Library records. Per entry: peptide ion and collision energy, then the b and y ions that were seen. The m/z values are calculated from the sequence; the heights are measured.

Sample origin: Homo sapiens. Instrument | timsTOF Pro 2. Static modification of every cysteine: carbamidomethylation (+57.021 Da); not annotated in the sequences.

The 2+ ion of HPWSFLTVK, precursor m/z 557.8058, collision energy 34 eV
235.119 51 b2
347.229 31 y3
421.198 33 b3
460.313 18 y4
508.230 45 b4
607.381 24 y5
655.299 55 b5
694.413 81 y6
768.383 100 b6
869.430 13 b7
880.493 88 y7
968.499 33 b8
977.545 82 y8

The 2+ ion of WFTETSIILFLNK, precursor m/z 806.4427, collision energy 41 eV
261.156 81 y2
334.155 38 b2
374.240 64 y3
435.203 38 b3
521.308 33 y4
634.392 31 y5
665.293 35 b5
747.476 100 y6
752.325 19 b6
860.560 42 y7
865.409 30 b7
947.592 50 y8
1048.640 45 y9
1177.683 41 y10
1278.730 49 y11
1425.799 20 y12

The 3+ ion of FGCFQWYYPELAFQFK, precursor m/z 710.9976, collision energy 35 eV
441.740 100 y7(2+)
490.266 66 y8(2+)
569.308 46 y4
640.255 57 b5
640.345 36 y5
753.429 40 y6
826.334 32 b6
989.397 66 b7

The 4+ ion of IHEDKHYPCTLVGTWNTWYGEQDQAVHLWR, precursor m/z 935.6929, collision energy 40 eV
251.150 57 b2
306.174 100 y4(2+)
361.198 61 y2
380.193 74 b3
462.222 46 b7(2+)
474.282 68 y3
495.220 42 b4
510.749 68 b8(2+)
576.799 80 y9(2+)
590.764 60 b9(2+)
611.341 85 y4
623.315 35 b5
669.831 51 y11(2+)
697.830 54 b11(2+)
747.364 45 b12(2+)
751.363 70 y12(2+)
760.374 30 b6
775.875 95 b13(2+)
781.447 44 y6
826.398 53 b14(2+)
844.402 72 y13(2+)
894.926 47 y14(2+)
909.505 15 y7
919.438 24 b15(2+)
923.437 51 b7
951.948 47 y15(2+)
976.460 80 b16(2+)
1026.983 49 b17(2+)
1044.987 43 y16(2+)
1095.511 53 y17(2+)
1120.023 31 b18(2+)
1124.022 30 y18(2+)
1152.591 31 y9
1173.556 32 y19(2+)
1201.555 41 b19(2+)
1281.633 53 y10
1338.655 43 y11
1409.164 59 y23(2+)
1501.718 36 y12
1515.677 55 b25(2+)

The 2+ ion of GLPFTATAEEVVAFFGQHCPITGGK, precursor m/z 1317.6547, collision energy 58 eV
362.203 100 y4
572.340 41 y6
587.319 59 b6
688.366 57 b7
732.371 65 y7
759.404 22 b8
888.446 53 b9
1054.510 47 y10
1116.557 43 b11
1201.578 48 y11
1215.626 18 b12
1286.663 38 b13
1518.752 93 y14
1580.800 39 b15

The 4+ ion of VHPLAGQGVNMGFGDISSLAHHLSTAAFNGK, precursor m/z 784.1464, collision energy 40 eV
224.139 21 b4(2+)
237.135 18 b2
288.169 2 b6(2+)
318.177 16 y3
352.198 23 b7(2+)
380.709 20 b8(2+)
447.271 21 b4
465.246 13 y4
487.264 26 b10(2+)
518.309 32 b5
523.275 17 y10(2+)
536.283 28 y5
552.785 26 b11(2+)
575.330 18 b6
581.295 17 b12(2+)
591.804 22 y11(2+)
607.320 15 y6
627.323 40 y12(2+)
654.830 17 b13(2+)
683.865 22 y13(2+)
703.389 14 b7
708.367 12 y7
727.381 25 y14(2+)
760.410 39 b8
770.897 25 y15(2+)
795.400 12 y8
827.439 23 y16(2+)
859.478 24 b9
884.428 20 b18(2+)
884.952 21 y17(2+)
908.484 28 y9
913.463 28 y18(2+)
973.521 29 b10
976.488 15 b20(2+)
986.997 22 y19(2+)
1015.508 100 y20(2+)
1045.542 10 y10
1081.028 21 y21(2+)
1104.562 19 b11
1138.050 15 y22(2+)
1161.583 12 b12
1182.601 18 y11
1213.605 17 b24(2+)
1253.639 7 y12
1280.124 15 y25(2+)
1299.648 10 b26(2+)
1308.635 27 y26(2+)
1308.652 18 b13
1453.755 8 y14
1465.722 5 b29(2+)
1653.871 11 y16

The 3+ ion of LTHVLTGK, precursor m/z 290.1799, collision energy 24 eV
305.182 54 y3
378.224 100 y7(2+)
418.266 76 y4
451.266 44 b4
517.334 54 y5